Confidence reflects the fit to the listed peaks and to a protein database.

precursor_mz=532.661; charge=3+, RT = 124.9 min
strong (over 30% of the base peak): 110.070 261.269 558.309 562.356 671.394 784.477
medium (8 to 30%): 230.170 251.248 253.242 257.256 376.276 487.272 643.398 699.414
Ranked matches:
1. [TMT6plex]-QEALIIHWK[TMT6plex] - 0.99
Modifications: a TMT 6/10/11-plex tag on the N-terminus and a TMT 6/10/11-plex tag on K9; Formula: C70[13C]8H124N16[15N]2O17; Theoretical neutral mass: 1594.9601 Da; Protein: Signal transducer and activator of transcription 5B (MGAL_10B092482, A0A8B6EWX1); Protein positions: 244-252; Neutral mass: 1594.961 Da; Order not fixed by the main ion series: Q1-E2
What each peak is: 376.276 y1, 562.356 y2, 699.414 y3, 487.272 b2, 558.309 b3, 671.394 b4, 784.477 b5, 643.398 a4, 110.070 H immonium, 230.170 whole tag

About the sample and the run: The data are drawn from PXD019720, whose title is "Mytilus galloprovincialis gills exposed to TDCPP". The biological material was derived from Mytilus galloprovincialis. Recorded for this sample: run type: fraction series; material: gills; mixed conditions: control, solvent control (acetone) and TDCPP 10 µg/L at 7 and 28 days; extract: high pH reversed-phase peptide fraction; fraction: fraction 7. Digestion: trypsin. The mass spectrometer used for acquisition was LTQ Orbitrap Elite.